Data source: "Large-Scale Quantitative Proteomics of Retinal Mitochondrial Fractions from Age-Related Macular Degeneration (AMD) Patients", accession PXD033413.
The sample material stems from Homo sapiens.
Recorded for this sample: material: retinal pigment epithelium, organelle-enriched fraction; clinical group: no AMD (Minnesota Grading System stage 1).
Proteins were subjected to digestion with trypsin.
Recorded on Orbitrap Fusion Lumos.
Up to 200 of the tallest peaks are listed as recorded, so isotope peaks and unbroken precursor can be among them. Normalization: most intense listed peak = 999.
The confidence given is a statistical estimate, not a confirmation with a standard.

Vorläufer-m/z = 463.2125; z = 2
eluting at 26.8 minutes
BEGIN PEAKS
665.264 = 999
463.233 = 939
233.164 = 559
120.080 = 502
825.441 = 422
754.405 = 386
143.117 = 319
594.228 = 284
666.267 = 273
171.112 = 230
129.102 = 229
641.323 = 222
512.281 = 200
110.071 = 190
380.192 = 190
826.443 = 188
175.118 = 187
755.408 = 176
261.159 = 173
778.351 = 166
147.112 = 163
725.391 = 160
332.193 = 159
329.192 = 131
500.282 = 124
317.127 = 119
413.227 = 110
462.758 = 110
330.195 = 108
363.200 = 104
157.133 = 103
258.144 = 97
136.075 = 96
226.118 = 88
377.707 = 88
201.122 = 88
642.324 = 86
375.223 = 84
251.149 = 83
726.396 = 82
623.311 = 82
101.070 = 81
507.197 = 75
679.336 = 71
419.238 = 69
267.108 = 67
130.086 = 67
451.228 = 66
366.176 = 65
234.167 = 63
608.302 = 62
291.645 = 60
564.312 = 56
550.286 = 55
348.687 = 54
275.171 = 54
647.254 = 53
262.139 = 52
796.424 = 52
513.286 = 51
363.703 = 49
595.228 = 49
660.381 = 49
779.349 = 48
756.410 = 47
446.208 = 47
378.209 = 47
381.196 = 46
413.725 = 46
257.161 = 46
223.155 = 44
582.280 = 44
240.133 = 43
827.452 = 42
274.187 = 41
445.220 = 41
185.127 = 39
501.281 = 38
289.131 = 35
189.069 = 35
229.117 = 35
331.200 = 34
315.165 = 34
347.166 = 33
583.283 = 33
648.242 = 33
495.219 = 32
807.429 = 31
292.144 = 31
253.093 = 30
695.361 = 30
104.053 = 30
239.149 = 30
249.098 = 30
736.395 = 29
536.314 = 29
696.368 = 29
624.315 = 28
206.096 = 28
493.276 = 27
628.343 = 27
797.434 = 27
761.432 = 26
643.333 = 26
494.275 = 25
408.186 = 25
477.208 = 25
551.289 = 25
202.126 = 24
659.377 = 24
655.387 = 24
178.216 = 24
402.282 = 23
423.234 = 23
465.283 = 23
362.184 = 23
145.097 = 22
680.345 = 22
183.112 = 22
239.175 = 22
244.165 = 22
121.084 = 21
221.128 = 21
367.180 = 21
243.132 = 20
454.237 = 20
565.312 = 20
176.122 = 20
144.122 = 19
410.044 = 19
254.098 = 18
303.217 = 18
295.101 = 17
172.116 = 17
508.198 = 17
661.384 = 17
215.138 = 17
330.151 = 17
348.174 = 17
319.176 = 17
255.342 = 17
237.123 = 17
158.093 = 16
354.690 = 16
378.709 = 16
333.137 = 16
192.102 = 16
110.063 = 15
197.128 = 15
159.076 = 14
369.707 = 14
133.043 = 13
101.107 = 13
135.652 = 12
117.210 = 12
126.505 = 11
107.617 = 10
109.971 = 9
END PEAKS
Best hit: FLASC[Carbamidomethyl]GDR (confidence 0.99)
Modified residues: carbamidomethylation on C5
Monoisotopic mass: 924.4124 Da
Error: -2.1 ppm
Bonds covered: 6 of 7
Species: Homo sapiens
Residues the ladder does not order: G6-D7
Fragment annotation: y6 at 665.264, a2 at 233.164, Imm-F at 120.080, y5 at 594.228, y6 M+1 at 666.267, y1 at 175.118, b2 at 261.159, y7 at 778.351, b3 at 332.193, y4 at 507.197, a2 M+1 at 234.167, y6-H2O at 647.254, y5 M+1 at 595.228, y7 M+1 at 779.349, y3 at 347.166, y6-NH3 at 648.242, Imm-F M+1 at 121.084, y1 M+1 at 176.122, y4 M+1 at 508.198, y1-NH3 at 158.093, y6(2+) at 333.137, Imm-C(cam) at 133.043
Likely also present: VAIEHLDK (2+), giving y1 at 147.112, b2 at 171.112, y2 at 262.139, y3 at 375.223, y4 at 512.281, y5 at 641.323, y6 at 754.405, y7 at 825.441